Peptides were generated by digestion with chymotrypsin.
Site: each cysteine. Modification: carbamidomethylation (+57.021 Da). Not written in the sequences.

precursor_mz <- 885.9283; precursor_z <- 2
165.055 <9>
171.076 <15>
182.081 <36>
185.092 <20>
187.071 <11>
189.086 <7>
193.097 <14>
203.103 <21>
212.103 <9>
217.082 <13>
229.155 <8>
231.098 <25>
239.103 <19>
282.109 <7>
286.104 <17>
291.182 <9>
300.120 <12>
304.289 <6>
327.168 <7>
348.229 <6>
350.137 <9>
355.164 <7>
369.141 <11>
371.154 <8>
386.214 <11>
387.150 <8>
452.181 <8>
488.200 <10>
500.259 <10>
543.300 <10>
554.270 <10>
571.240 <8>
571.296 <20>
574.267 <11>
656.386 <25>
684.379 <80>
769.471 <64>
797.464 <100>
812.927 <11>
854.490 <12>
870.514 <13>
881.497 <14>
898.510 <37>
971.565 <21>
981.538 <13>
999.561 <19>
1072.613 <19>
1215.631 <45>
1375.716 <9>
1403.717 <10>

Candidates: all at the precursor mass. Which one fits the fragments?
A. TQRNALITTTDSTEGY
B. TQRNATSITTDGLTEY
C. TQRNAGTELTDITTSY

A
Number of matched b and y ions: 11 for A, 4 for B and 4 for C.

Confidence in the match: confident
Ion assignments: [(171.076, "ST-H2O internal"), (182.081, "y1"), (185.092, "TT-H2O internal"), (187.071, "EG internal"), (189.086, "ST internal"), (203.103, "TT internal"), (212.103, "b2-H2O"), (217.082, "TD internal"), (231.098, "TE internal"), (239.103, "y2"), (350.137, "y3-H2O"), (386.214, "b3"), (500.259, "b4"), (543.300, "a5"), (554.270, "b5-NH3"), (571.296, "b5"), (656.386, "a6"), (684.379, "b6"), (769.471, "a7"), (797.464, "b7"), (870.514, "a8"), (898.510, "b8"), (971.565, "a9"), (999.561, "b9"), (1215.631, "b11"), (1375.716, "a13"), (1403.717, "b13")]